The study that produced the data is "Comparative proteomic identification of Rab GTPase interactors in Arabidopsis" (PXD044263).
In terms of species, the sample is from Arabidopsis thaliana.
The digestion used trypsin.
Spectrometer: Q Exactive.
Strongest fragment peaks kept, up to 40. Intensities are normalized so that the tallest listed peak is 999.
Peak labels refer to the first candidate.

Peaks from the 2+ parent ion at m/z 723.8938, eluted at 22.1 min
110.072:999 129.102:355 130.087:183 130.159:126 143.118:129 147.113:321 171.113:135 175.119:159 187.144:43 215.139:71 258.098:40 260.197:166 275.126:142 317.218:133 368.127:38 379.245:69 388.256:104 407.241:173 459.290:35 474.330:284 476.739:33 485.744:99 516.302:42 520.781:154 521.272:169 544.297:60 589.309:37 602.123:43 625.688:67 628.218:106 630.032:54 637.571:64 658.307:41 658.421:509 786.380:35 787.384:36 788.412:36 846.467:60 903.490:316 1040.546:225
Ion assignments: y1 +K = 147.113; y2 +L = 260.197; y3 +G = 317.218; y4 +A = 388.256; y5 +A = 459.290; y10 = 846.467; y11 +G = 903.490; y12 +H = 1040.546; y12^2 = 520.781; y13^2 +H = 589.309; b2 +AV = 171.113; b4 +VH = 407.241; b5 +H = 544.297; y1-H2O = 129.102; y1-NH3 = 130.087; b11-H2O^2 = 485.744; b12-H2O^2 = 521.272; a2 = 143.118; a4 = 379.245; a5 = 516.302; int. HH = 275.126; immonium H = 110.072
Candidate sequences:
1) AVVHHGGAGTTAAGLK (confidence 99%)
PTMs: none
Elemental formula: C62H103N21O19
Monoisotopic mass: 1445.7739 Da
Error: -0.6 ppm
Bonds covered: 10 of 15
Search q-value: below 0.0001
Measured neutral mass: 1445.773 Da
Residues the ladder does not order: A1-V2, G7-T11